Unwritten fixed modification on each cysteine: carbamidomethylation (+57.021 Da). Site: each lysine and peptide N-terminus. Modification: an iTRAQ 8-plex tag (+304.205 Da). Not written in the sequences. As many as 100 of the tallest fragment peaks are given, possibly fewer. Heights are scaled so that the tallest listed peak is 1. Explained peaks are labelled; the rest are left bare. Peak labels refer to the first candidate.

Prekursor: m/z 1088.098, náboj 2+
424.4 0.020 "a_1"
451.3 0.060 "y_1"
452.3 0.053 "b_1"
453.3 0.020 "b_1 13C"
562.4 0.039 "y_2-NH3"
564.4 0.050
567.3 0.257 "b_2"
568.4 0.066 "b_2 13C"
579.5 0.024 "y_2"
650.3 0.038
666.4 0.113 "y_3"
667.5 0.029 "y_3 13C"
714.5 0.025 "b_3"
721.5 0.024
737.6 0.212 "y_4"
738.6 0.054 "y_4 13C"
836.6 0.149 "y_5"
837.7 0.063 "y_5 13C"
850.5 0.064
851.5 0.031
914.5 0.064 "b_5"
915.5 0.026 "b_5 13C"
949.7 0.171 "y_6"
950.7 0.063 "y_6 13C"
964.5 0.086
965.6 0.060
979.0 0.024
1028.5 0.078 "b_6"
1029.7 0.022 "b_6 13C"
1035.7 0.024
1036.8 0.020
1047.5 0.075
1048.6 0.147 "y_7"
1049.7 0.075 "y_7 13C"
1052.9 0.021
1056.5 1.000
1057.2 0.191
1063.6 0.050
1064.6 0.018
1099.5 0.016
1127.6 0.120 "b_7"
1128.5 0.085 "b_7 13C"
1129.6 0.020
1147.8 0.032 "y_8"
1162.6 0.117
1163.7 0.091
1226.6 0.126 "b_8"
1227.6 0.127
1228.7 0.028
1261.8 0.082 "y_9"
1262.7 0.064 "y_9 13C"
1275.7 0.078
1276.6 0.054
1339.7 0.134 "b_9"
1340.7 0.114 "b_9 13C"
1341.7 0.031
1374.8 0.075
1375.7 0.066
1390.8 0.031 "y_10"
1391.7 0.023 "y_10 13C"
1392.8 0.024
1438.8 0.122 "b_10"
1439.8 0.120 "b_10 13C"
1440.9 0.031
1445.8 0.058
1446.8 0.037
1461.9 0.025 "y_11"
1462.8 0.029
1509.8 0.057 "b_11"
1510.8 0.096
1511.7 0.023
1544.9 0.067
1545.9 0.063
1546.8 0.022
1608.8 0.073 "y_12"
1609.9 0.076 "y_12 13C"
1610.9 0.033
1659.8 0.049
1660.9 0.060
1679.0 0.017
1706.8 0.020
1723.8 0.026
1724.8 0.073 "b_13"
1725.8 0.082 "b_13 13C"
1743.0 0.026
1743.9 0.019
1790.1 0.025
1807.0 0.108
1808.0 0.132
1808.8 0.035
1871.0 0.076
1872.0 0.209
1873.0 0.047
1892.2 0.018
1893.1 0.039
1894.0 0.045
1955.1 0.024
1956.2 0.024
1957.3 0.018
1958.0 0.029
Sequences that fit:
- FDM[+15.9949]AENVVIVASQK, probability 0.99
Modifications: oxidation on M3
Formula: C82[13C]14H159N23[15N]2O29S
Matched intensity: 45%
Observed mass: 2174.181 Da
Residues the ladder does not order: none

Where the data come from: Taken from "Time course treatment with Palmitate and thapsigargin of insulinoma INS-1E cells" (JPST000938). The sample originates from Rattus rattus. Conditions of this sample: material: INS-1E insulinoma cells; strain: INS-1E. The peptides come from proteins digested with trypsin. MS/MS on LTQ Orbitrap Velos, fragmentation by CID. MS2 resolution: low (0.5 m/z tolerance).